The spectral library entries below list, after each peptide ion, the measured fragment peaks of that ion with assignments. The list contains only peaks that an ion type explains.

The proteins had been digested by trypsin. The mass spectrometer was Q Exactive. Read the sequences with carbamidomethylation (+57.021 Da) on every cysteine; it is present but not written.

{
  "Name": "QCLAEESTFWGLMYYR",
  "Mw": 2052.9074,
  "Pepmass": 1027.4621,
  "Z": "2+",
  "mz": [175.119, 201.087, 259.092, 271.086, 272.070, 274.121, 289.097, 338.182, 345.159, 384.171, 385.154, 402.181, 456.191, 501.246, 632.285, 802.391, 988.472, 1135.538, 1136.544, 1236.586, 1323.616, 1452.656, 1581.703, 1652.734, 1765.824],
  "I": [646, 151, 152, 546, 566, 133, 999, 184, 129, 144, 983, 183, 778, 451, 174, 596, 192, 185, 256, 210, 716, 679, 553, 539, 268],
  "label": ["y1", "int AE", "int EE", "b2-H2O", "b2-NH3", "int CL", "b2", "y2", "int CLA", "b3-H2O", "b3-NH3", "b3", "b4-NH3", "y3", "y4", "y6", "y7", "y8", "y8 iso1", "y9", "y10", "y11", "y12", "y13", "y14"]
}
Chance of being right: 99%

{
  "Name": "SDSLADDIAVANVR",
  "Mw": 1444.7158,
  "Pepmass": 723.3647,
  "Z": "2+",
  "mz": [175.119, 203.066, 272.088, 290.098, 385.172, 387.187, 459.267, 558.335, 629.373, 742.455, 857.485, 972.513, 1043.549],
  "I": [865, 807, 690, 737, 200, 133, 504, 523, 992, 482, 404, 999, 780],
  "label": ["y1", "b2", "b3-H2O", "b3", "b4-H2O", "int DSLA", "y4", "y5", "y6", "y7", "y8", "y9", "y10"]
}
Chance of being right: 99%

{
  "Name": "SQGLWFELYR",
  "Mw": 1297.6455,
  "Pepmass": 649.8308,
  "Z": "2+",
  "mz": [101.071, 102.056, 120.081, 136.076, 143.118, 159.092, 171.113, 175.119, 199.072, 216.098, 255.109, 256.093, 273.119, 338.182, 390.202, 451.266, 580.309, 727.378, 913.457, 1026.541, 1083.563],
  "I": [56, 192, 495, 636, 57, 451, 110, 401, 75, 931, 72, 194, 912, 96, 64, 309, 260, 551, 999, 68, 868],
  "label": ["immonium Q", "immonium E", "immonium F", "immonium Y", "int GL-CO", "immonium W", "int GL", "y1", "b2-NH3", "b2", "b3-H2O", "b3-NH3", "b3", "y2", "int FEL", "y3", "y4", "y5", "y6", "y7", "y8"]
}
Chance of being right: 99%